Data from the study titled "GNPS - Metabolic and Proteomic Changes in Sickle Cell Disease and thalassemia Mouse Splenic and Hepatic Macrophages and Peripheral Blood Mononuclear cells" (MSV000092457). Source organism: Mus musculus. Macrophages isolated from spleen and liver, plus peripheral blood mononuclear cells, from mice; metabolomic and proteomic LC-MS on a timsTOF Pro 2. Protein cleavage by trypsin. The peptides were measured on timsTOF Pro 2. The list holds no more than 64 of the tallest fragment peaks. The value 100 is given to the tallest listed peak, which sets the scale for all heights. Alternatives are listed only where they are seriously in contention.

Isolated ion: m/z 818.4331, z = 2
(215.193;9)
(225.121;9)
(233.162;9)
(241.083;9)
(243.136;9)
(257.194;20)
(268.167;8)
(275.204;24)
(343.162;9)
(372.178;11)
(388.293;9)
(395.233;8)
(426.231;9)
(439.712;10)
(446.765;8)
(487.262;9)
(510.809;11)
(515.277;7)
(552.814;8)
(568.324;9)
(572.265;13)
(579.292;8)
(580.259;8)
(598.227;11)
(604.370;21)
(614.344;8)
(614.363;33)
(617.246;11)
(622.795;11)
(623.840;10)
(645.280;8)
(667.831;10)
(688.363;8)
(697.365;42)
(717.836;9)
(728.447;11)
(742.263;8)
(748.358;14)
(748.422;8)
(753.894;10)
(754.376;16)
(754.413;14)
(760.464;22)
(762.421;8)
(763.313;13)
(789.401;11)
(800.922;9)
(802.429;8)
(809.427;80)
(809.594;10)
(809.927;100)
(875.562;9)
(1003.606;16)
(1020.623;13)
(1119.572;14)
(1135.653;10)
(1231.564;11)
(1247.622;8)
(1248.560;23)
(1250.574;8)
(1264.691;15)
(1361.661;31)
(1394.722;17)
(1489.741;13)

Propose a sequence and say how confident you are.
ELEEDFIRSELKK
Assignment confidence: almost certain

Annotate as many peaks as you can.
809.927 p-NH3^2
809.427 p-H2O^2
697.365 y11^2
1361.661 b11
275.204 y2
1248.560 b10
760.464 y6
604.370 y5
1003.606 y8-NH3
1264.691 y10
763.313 b6
1489.741 b12
1020.623 y8
510.809 y8^2
372.178 b3
598.227 b5-H2O
1231.564 b10-NH3
623.840 y10-H2O^2
1135.653 y9
225.121 b2-H2O
243.136 b2
388.293 y3
568.324 y9^2
688.363 y11-H2O^2

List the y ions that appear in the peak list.
y2, y3, y5, y6, y8, y9, y10 and y11.

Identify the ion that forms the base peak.
That peak, m/z 809.927, is p-NH3^2: the whole peptide after loss of ammonia.

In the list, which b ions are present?
b2, b3, b6, b10, b11 and b12.